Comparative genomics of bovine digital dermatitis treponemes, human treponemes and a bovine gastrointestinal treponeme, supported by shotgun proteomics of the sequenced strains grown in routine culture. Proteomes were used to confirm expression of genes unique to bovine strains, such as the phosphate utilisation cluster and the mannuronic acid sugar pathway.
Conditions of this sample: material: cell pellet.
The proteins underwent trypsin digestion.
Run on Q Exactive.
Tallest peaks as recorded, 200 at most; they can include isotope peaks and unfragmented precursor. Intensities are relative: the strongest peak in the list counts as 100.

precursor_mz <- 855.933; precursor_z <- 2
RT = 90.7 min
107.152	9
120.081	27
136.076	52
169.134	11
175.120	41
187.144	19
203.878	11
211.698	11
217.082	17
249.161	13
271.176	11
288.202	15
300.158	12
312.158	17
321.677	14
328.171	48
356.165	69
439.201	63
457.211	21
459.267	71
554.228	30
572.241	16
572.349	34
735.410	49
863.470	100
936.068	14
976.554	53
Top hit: (-17.03)-QMITDYIQYLGNLR
Conf.: 0.99
Other candidates: nothing close
Molecular formula: C77H119N19O23S | Monoisotopic mass: 1709.8447 Da | Backbone bonds with an ion: 10 of 13 | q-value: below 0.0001 | From protein: Ribonucleoside-diphosphate reductase subunit beta (nrdB, A0A0B7GXB1) | Observed mass: 1709.851 Da | Order taken from the database: Q1-I3, G11-N12
Assigned peaks: 136.08 [imm Y], 175.12 [y1], 217.08 [internal TD], 271.18 [y2-17], 288.20 [y2], 328.17 [a3], 356.17 [b3], 439.20 [b4-18], 457.21 [b4], 459.27 [y4], 554.23 [b5-18], 572.24 [b5], 572.35 [y5], 735.41 [y6], 863.47 [y7], 976.55 [y8]